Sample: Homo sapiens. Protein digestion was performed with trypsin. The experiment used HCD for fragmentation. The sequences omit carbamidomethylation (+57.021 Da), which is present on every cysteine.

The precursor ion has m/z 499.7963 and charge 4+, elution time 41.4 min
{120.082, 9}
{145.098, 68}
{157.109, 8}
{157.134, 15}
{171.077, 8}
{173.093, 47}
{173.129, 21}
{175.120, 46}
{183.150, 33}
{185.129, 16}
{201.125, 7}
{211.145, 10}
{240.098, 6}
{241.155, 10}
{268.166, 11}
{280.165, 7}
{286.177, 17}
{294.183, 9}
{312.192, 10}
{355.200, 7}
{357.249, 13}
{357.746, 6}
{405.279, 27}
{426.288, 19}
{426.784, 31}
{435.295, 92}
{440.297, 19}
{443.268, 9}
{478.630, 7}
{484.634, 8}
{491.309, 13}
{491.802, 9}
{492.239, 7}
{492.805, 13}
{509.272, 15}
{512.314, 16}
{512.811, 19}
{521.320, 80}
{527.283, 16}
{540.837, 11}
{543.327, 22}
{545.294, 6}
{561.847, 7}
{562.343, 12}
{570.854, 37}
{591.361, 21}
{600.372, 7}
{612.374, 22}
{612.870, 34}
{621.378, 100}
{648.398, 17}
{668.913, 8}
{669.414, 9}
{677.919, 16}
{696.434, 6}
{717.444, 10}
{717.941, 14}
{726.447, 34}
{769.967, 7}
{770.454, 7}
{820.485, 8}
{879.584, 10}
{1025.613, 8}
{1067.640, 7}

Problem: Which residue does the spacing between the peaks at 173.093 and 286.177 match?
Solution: Here the gap is 113.084, a match for leucine or isoleucine (L/I) with its residue mass of 113.084.

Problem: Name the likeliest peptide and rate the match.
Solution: TALATSPITVGDLGIVRRR
Conf.: 99%

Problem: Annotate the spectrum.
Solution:
mz,ion
145.098,a2
157.109,y1-18
157.134,AL-28 internal
173.093,b2
173.129,TV-28 internal
175.120,y1
183.150,PI-28 internal
185.129,AL internal
201.125,TV internal
211.145,PI internal
268.166,b3-18
286.177,b3
294.183,PIT-18 internal
312.192,PIT internal
426.784,y7-17^2
435.295,y7^2
484.634,y13^3
492.805,y8^2
512.314,y9-18^2
512.811,y9-17^2
521.320,y9^2
527.283,b6-18
545.294,b6
561.847,y10-18^2
562.343,y10-17^2
570.854,y10^2
612.374,y11-18^2
612.870,y11-17^2
621.378,y11^2
668.913,y12-18^2
669.414,y12-17^2
677.919,y12^2
717.444,y13-18^2
717.941,y13-18^2+i
726.447,y13^2
769.967,y14^2
820.485,y15^2

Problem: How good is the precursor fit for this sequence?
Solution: Referenced to the computed m/z of 499.7970, the error is -1.4 ppm.

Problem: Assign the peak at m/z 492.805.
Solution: At m/z 492.805 the ion is y8^2, which denotes the last 8 residues (DLGIVRRR), charge 2+.